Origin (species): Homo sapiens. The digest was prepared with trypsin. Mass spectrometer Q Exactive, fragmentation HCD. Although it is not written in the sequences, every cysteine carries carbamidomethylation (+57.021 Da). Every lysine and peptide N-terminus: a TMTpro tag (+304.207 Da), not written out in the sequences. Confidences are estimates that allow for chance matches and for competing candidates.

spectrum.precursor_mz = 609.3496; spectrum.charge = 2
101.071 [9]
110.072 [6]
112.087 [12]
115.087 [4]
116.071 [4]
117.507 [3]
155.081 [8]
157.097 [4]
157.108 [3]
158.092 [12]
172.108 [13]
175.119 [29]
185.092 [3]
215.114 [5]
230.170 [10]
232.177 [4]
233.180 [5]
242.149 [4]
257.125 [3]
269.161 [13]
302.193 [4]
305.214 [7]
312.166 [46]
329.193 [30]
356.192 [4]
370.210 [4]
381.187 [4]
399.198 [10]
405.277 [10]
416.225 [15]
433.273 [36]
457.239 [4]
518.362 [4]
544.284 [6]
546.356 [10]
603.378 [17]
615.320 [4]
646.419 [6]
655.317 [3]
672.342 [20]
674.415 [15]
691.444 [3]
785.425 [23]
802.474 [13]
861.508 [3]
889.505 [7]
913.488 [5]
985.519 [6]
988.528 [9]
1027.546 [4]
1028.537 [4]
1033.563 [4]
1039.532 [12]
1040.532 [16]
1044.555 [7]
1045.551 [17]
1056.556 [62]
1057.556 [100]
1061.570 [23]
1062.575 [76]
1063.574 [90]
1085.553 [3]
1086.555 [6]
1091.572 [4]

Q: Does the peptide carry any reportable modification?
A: No, none.

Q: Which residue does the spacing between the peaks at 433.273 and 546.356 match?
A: The residue mass of leucine or isoleucine (L/I) is 113.084, which matches the gap of 113.083.

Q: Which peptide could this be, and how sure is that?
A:
  QLGAQSPGR (0.99)

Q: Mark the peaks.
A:
- Q immonium, 101.071
- R-NH3 immonium, 112.087
- y1-H2O+, 157.108
- y1-NH3+, 158.092
- y1+, 175.119
- y2-NH3+, 215.114
- LGA internal, 242.149
- GAQ internal, 257.125
- tag ion, 305.214
- y3-NH3+, 312.166
- y3+, 329.193
- LGAQ internal, 370.210
- y4-NH3+, 399.198
- a1+, 405.277
- y4+, 416.225
- b1+, 433.273
- a2+, 518.362
- y5+, 544.284
- b2+, 546.356
- b3+, 603.378
- y6+, 615.320
- a4+, 646.419
- y7-NH3+, 655.317
- y7+, 672.342
- b4+, 674.415
- y8+, 785.425
- b5+, 802.474
- a6+, 861.508
- b6+, 889.505